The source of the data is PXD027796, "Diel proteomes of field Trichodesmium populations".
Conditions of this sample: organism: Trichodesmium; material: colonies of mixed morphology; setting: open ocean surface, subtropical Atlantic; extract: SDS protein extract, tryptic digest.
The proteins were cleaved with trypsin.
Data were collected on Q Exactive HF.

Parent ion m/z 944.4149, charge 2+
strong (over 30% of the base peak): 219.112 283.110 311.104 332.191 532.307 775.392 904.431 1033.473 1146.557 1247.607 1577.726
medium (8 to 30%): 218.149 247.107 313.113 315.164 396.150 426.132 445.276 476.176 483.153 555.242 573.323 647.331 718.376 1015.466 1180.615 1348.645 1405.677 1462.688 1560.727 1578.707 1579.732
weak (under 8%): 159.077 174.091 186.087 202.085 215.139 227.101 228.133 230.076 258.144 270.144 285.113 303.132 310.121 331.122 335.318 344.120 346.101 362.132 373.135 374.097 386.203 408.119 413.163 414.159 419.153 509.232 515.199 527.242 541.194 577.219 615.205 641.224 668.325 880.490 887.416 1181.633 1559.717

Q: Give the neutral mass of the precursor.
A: 1886.815 Da, from (m/z − 1.00728) × 2.

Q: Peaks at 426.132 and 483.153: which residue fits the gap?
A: The step is 57.021; glycine (G) has residue mass 57.021 and matches it.

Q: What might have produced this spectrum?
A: M[Oxidation]YN[Deamidated]GGTTLEEAGDSINAK
Confidence: confident

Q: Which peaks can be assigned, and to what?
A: 159.077 [GT internal], 186.087 [NA internal], 215.139 [TL internal], 218.149 [y_2], 228.133 [IN internal], 230.076 [N[Deamidated]GG internal], 247.107 [b_2-CH4SO], 283.110 [a_2], 311.104 [b_2], 315.164 [y_3-NH3], 331.122 [N[Deamidated]GGT internal], 332.191 [y_3], 362.132 [b_3-CH4SO], 373.135 [EAGD internal], 386.203 [SINA internal], 408.119 [b_3-H2O], 419.153 [b_4-CH4SO], 426.132 [b_3], 445.276 [y_4], 476.176 [b_5-CH4SO], 483.153 [b_4], 532.307 [y_5], 577.219 [b_6-CH4SO], 641.224 [b_6], 647.331 [y_6], 775.392 [y_8], 887.416 [y_9-NH3], 904.431 [y_9], 1015.466 [y_10-H2O], 1033.473 [y_10], 1146.557 [y_11], 1247.607 [y_12], 1348.645 [y_13], 1405.677 [y_14], 1462.688 [y_15], 1559.717 [y_16-H2O], 1577.726 [y_16]

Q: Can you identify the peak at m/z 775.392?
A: m/z 775.392 is assigned as y_8, that is, the last 8 residues (AGDSINAK), charge 1+.